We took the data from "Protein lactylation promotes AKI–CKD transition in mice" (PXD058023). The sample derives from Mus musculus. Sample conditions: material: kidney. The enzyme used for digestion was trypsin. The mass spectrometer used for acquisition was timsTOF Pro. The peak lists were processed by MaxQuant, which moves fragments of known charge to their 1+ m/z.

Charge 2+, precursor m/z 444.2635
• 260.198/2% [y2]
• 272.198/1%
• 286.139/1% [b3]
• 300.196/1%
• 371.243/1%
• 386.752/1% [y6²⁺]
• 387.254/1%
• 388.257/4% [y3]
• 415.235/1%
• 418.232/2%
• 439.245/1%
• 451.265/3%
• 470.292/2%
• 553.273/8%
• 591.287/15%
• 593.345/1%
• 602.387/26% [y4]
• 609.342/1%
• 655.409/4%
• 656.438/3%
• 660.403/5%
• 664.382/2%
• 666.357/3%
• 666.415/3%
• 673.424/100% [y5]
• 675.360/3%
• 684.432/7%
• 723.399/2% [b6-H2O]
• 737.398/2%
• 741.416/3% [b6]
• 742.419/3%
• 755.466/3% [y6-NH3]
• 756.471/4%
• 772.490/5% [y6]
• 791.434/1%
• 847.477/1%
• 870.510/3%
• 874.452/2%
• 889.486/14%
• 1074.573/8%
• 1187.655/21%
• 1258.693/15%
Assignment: DVAK[hydroxyisobutyryl]QLK
Est. probability: 0.90
Modified residues: hydroxyisobutyrylation on K4; Theoretical neutral mass: 886.5124 Da; Error: +0.1 ppm; Bonds covered: 6 of 6; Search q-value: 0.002; Residues the ladder does not order: none